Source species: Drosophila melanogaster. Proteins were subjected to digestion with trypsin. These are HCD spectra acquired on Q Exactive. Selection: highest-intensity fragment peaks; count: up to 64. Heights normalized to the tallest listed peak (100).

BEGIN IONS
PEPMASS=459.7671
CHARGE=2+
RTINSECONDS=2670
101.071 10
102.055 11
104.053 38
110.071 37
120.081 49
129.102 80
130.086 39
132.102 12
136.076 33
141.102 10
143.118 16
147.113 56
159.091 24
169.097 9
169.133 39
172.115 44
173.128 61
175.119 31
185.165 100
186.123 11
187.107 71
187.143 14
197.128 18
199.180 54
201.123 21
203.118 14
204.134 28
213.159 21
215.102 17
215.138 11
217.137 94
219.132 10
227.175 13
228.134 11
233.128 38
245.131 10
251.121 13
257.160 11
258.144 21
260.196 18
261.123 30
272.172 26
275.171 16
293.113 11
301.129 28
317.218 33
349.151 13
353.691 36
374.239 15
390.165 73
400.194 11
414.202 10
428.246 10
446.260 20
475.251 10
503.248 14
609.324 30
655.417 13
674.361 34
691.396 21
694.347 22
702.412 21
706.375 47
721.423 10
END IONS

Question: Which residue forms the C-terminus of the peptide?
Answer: K (lysine).

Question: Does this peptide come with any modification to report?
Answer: No modifications to list.

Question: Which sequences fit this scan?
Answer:
#1 VLPYEIGK	0.99

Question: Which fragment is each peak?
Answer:
| m/z | ion |
|---|---|
| 185.17 | a2 |
| 129.10 | y1-H2O |
| 390.17 | internal-PYE |
| 187.11 | y2-NH3 |
| 147.11 | y1 |
| 706.38 | y6 |
| 130.09 | y1-NH3 |
| 353.69 | y6^2 |
| 136.08 | imm. Y |
| 317.22 | y3 |
| 609.32 | y5 |
| 204.13 | y2 |
| 213.16 | b2 |
| 446.26 | y4 |
| 503.25 | internal-LPYE |
| 102.06 | imm. E |
| 186.12 | y2-H2O |
| 428.25 | y4-H2O |

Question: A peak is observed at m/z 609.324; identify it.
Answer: Identity of m/z 609.324: y5 - the last 5 residues (YEIGK), charge 1+.

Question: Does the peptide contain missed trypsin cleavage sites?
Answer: No site was missed.